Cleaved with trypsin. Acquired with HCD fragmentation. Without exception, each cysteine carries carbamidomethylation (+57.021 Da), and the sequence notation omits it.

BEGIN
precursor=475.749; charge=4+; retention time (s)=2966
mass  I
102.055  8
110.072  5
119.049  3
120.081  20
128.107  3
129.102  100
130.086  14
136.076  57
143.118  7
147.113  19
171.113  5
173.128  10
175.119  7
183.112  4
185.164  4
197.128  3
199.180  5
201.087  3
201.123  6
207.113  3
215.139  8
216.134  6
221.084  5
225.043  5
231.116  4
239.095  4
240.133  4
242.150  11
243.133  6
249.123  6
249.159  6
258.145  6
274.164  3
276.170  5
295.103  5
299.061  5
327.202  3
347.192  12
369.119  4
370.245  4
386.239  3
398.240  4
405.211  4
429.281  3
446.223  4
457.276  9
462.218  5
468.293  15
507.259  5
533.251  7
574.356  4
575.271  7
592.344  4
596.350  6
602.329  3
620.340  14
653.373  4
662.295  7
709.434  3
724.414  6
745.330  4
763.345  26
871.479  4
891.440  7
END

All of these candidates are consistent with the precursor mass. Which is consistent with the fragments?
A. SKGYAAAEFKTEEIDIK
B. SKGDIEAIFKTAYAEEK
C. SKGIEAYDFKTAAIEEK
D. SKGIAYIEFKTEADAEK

Option D.

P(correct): 99%
Annotation:
ion	m/z
y1-H2O	129.102
Y immonium	136.076
y7	763.345
F immonium	120.081
y1	147.113
b6	620.340
y1-NH3	130.086
y3	347.192
internal-GIA	242.150
b5	457.276
E immonium	102.055
internal-IE-CO	215.139
internal-GI-CO	143.118
y5	533.251
y10-H2O^2	575.271
y8	891.440
y6	662.295
y2-H2O	258.145
b2	216.134
internal-IE	243.133
internal-GI	171.113
y4	462.218
internal-FK	276.170
y7-H2O	745.330
internal-KGIA	370.245
internal-EFK	405.211
y8^2	446.223
a6	592.344
a5	429.281
b4	386.239
b6-H2O	602.329
internal-EA	201.087